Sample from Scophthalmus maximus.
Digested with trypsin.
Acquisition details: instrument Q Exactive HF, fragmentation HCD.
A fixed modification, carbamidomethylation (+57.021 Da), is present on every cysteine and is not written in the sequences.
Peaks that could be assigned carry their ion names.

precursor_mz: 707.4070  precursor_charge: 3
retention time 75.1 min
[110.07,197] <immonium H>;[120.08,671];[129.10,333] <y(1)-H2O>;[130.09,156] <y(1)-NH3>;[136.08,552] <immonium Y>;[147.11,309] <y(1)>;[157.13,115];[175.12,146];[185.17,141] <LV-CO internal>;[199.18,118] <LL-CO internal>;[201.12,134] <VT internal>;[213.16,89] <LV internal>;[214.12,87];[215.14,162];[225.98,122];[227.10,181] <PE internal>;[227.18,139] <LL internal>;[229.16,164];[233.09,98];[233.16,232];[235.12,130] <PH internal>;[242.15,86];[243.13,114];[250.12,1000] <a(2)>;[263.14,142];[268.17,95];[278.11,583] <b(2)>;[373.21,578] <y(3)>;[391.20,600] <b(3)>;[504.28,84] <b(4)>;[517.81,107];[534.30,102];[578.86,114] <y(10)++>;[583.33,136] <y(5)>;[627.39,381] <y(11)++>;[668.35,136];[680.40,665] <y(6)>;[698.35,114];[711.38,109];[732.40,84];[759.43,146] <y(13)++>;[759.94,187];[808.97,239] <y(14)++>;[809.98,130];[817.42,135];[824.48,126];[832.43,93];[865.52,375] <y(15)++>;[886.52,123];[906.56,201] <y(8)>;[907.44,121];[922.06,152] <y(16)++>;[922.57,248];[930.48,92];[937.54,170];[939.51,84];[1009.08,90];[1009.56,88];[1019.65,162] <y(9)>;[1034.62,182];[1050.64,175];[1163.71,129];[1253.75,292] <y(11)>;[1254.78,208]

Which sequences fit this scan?
NYLLVTYPHIIIPPLPEK, 0.99

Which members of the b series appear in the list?
b2, b3 and b4.